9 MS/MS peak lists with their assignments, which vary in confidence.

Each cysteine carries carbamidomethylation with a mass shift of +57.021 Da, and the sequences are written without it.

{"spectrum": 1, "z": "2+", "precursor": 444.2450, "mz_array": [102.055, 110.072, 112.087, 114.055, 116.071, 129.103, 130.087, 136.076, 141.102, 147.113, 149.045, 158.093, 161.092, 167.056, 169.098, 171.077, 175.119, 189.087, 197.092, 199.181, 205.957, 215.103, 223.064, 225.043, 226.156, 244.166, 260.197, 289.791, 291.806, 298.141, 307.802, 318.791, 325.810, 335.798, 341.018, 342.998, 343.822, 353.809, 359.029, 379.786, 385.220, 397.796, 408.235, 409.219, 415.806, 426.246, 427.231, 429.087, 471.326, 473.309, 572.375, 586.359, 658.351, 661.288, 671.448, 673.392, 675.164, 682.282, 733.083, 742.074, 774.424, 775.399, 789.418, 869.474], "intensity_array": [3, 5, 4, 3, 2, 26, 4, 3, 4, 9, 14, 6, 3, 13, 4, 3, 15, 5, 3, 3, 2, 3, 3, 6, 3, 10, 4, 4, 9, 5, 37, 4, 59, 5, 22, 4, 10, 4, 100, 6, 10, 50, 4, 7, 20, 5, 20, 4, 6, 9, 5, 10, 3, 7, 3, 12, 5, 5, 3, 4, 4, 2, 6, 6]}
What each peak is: 147.113 [y1 +K], 244.166 [y2 +P], 471.326 [y4 +VK], 586.359 [y5 +D], 673.392 [y6 +S], 774.424 [y7 +T], 114.055 [b1 +[+42.0106]-A], 215.103 [b2 +T], 129.103 [y1-H2O], 130.087 [y1-NH3], 226.156 [y2-H2O], 197.092 [b2-H2O]
Best match: [+42.0106]-ATSDVKPK
P(correct): 0.90
Formula: C38H66N10O14
Monoisotopic mass: 886.4760 Da
Explained intensity: 15%
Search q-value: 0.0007

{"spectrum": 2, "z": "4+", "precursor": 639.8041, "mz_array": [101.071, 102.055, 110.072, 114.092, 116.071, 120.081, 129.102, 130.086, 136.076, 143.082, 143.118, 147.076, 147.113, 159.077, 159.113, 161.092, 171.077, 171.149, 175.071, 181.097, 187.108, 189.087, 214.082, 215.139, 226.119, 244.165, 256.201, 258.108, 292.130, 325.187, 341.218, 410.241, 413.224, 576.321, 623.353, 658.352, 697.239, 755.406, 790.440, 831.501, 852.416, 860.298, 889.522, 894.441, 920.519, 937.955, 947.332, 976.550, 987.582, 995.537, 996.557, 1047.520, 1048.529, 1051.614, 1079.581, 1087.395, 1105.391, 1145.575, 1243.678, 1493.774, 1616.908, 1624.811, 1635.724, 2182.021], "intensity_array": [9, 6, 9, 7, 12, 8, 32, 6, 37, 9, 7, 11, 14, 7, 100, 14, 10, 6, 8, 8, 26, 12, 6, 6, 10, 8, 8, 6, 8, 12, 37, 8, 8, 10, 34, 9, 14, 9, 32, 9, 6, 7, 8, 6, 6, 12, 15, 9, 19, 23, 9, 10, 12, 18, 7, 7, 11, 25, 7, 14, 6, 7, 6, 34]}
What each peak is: 147.113 [y1 +K], 244.165 [y2 +P], 341.218 [y3 +P], 623.353 [y6 +PGQ], 1493.774 [y12], 1624.811 [y13 +M], 894.441 [y14++ +Y], 937.955 [y15++ +S], 2182.021 [y18 +SGY], 187.108 [b2 +SV], 129.102 [y1-H2O], 130.086 [y1-NH3], 159.113 [a2], 101.071 [Imm-Q], 110.072 [Imm-H], 136.076 [Imm-Y]
Best match: SVSTSGYSYMHWYQQKPGQPPK
P(correct): 0.90
Formula: C116H166N30O34S
Monoisotopic mass: 2555.1903 Da
Explained intensity: 44%
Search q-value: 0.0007

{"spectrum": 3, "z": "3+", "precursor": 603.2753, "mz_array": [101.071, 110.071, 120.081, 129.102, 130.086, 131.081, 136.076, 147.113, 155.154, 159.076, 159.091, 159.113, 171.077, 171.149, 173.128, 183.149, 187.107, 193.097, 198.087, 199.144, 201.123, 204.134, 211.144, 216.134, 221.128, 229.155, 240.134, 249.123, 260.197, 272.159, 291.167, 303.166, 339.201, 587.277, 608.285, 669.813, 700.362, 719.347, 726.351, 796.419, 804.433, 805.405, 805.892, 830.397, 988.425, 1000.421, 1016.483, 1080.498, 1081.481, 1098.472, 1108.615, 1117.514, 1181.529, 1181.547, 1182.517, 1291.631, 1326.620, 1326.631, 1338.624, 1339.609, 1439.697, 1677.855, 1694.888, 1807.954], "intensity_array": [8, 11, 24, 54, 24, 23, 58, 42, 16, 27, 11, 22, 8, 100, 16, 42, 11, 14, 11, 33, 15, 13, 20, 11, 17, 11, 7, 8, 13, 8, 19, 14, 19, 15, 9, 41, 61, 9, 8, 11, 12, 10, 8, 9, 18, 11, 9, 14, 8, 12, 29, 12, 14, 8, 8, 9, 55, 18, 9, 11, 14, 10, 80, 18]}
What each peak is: 147.113 [y1 +K], 830.397 [y6], 1080.498 [y8 +SY], 1181.547 [y9 +T], 159.076 [b2 +AS], 129.102 [y1-H2O], 130.086 [y1-NH3], 229.155 [y2-NH3], 198.087 [b3-H2O], 131.081 [a2], 110.071 [Imm-H], 120.081 [Imm-F], 136.076 [Imm-Y], 159.091 [Imm-W]
Best match: ASGYTFTSYNM[+15.9949]HWVK
P(correct): 0.90
Formula: C83H114N20O24S
Monoisotopic mass: 1806.8036 Da
Explained intensity: 25%
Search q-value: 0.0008

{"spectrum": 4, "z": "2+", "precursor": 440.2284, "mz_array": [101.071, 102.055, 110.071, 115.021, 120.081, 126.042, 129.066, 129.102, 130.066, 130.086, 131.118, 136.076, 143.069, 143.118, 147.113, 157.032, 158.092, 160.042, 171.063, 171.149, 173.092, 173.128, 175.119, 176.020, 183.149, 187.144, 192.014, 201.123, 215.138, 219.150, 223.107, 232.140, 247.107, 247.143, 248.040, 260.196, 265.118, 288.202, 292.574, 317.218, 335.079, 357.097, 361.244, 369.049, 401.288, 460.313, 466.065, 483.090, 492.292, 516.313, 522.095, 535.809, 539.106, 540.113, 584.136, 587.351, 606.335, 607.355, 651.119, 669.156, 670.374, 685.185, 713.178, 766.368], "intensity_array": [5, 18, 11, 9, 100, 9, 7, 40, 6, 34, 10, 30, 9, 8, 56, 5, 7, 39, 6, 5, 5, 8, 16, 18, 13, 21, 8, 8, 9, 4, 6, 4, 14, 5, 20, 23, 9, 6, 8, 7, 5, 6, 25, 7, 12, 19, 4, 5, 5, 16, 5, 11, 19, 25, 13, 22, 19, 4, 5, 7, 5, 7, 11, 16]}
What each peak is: 175.119 [y1 +R], 232.140 [y2 +G], 492.292 [y4 +LF], 606.335 [y5 +N], 766.368 [y6 +C], 158.092 [y1-NH3], 120.081 [Imm-F]
Best match: LCNLFGR
P(correct): 0.98
Formula: C38H62N12O10S
Monoisotopic mass: 878.4433 Da
Explained intensity: 19%
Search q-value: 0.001

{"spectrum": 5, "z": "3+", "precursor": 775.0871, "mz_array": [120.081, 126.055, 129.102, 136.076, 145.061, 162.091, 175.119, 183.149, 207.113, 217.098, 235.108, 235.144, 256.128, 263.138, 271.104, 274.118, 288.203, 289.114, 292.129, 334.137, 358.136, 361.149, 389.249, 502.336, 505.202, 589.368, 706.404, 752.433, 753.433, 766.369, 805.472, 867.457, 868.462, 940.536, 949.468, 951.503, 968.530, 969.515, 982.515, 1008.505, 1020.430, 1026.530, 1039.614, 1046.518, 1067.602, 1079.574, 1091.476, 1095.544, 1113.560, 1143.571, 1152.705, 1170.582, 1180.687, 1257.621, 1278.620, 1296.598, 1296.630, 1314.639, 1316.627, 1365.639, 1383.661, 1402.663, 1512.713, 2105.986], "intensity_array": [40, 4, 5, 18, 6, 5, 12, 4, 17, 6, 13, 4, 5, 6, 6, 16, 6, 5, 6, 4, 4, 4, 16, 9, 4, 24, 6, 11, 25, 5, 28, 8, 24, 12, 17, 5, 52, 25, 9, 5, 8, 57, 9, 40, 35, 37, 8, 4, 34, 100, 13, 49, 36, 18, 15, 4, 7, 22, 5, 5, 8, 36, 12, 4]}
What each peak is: 949.468 [y8], 1046.518 [y9 +P], 1143.571 [y10 +P], 706.404 [b7], 805.472 [b8 +V], 968.530 [b9 +Y], 1067.602 [b10 +V], 1180.687 [b11 +L], 129.102 [y1-H2O], 1079.574 [y10-CH4SO], 951.503 [b9-NH3], 940.536 [a9], 1039.614 [a10], 136.076 [Imm-Y]
Best match: GPVRAPQVYVLPPPAEEM[+15.9949]TKK
P(correct): 0.90
Formula: C105H171N27O30S
Monoisotopic mass: 2322.2406 Da
Explained intensity: 38%
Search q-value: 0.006

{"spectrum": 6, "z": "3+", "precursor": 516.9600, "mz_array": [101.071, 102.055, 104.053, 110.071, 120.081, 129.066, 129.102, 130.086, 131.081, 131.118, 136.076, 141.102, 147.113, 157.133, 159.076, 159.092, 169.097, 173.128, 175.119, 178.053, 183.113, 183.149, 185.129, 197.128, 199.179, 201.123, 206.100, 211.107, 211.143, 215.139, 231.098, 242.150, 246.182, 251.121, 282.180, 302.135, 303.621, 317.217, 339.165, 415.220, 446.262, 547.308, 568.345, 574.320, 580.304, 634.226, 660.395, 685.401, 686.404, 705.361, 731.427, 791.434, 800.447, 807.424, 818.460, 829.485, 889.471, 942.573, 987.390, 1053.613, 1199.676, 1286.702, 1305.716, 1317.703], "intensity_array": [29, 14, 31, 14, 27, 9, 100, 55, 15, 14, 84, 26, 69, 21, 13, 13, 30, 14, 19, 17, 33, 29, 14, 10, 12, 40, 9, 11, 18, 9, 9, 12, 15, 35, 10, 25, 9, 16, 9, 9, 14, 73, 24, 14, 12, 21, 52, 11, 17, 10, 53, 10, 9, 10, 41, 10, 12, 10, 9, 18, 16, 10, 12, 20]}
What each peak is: 147.113 [y1 +K], 246.182 [y2 +V], 317.217 [y3 +A], 446.262 [y4 +E], 547.308 [y5 +T], 660.395 [y6 +I], 731.427 [y7 +A], 818.460 [y8 +S], 185.129 [b2 +LA], 568.345 [b6], 889.471 [b9 +YSA], 129.102 [y1-H2O], 130.086 [y1-NH3], 800.447 [y8-H2O], 197.128 [b4-NH3++], 157.133 [a2], 302.135 [internal-TEA], 415.220 [internal-AITE], 102.055 [Imm-E], 136.076 [Imm-Y]
Best match: LAKPASYSAITEAVK
P(correct): 0.99
Formula: C70H117N17O22
Monoisotopic mass: 1547.8559 Da
Explained intensity: 49%
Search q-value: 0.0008

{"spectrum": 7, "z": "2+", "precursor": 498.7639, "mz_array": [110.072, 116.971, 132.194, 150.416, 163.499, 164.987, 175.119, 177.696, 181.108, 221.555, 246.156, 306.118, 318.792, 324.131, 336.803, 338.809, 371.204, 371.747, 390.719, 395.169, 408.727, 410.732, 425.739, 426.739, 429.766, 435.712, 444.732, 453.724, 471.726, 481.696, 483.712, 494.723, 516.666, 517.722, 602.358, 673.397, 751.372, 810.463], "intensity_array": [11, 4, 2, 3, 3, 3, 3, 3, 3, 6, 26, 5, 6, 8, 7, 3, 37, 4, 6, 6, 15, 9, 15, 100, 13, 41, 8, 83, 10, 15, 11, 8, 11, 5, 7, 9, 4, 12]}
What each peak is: 175.119 [y1 +R], 246.156 [y2 +A], 602.358 [y5 +IKD], 673.397 [y6 +A], 810.463 [y7 +H], 324.131 [b3 +GEH], 395.169 [b4 +A], 751.372 [b7 +IKD], 306.118 [b3-H2O], 110.072 [Imm-H]
Best match: GEHAIKDAR
P(correct): 0.50
Also possible: GEHALKDAR, probability 0.50

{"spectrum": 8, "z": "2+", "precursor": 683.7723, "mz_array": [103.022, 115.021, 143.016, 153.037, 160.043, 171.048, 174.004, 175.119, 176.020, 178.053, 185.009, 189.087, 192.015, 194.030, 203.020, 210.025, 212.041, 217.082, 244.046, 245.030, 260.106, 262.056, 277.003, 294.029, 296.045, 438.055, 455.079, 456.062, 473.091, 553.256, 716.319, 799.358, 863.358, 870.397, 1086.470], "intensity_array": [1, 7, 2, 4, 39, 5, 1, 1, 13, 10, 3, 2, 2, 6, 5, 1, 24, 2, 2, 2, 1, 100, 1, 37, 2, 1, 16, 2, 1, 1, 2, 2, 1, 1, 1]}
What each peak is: 175.119 [y1 +R], 553.256 [y4 +FCA], 716.319 [y5 +Y], 863.358 [y6 +M[+15.9949]], 217.082 [b2 +SE], 799.358 [y6-CH4SO], 870.397 [y7-CH4SO], 1086.470 [y9-CH4SO], 189.087 [a2]
Best match: SEDTAM[+15.9949]YFCAR
P(correct): 0.90
Formula: C56H83N15O21S2
Monoisotopic mass: 1365.5329 Da
Explained intensity: 5%
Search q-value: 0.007

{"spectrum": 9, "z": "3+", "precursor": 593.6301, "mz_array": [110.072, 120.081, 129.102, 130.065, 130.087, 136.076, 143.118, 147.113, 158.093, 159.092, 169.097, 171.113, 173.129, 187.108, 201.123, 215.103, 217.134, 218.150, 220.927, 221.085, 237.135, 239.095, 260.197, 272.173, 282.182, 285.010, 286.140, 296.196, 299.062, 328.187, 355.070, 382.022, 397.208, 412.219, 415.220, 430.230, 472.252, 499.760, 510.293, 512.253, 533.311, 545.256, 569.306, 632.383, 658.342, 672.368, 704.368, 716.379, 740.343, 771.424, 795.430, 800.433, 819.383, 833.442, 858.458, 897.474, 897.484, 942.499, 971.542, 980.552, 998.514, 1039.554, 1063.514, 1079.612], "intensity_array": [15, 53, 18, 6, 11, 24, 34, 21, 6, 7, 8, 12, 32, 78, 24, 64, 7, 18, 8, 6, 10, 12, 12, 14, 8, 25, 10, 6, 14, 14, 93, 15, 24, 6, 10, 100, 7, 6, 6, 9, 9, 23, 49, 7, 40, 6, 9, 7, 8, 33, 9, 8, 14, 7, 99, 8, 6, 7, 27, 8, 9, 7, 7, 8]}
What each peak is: 272.173 [y2 +PR], 472.252 [y4 +AE], 569.306 [y5 +P], 716.379 [y6 +F], 704.368 [b6], 819.383 [b7 +D], 1063.514 [b9 +PF], 158.093 [y1-NH3], 169.097 [b2-NH3], 120.081 [Imm-F]
Best match: KGELFEDPFFPAEPR
P(correct): 0.90
Formula: C84H119N19O24
Monoisotopic mass: 1777.8675 Da
Explained intensity: 14%
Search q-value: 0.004

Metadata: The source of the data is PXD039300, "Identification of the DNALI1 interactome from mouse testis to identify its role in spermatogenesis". Species sampled: Mus musculus. Experimental condition: material: testis; genotype: wild type; treatment: anti-DNALI1 immunoprecipitation; extract: anti-DNALI1 immunoprecipitate; method: Orbitrap Fusion HCD DDA. Proteolysis was carried out with trypsin. Processing: isotope clusters collapsed and converted to charge 1; other peaks left as measured.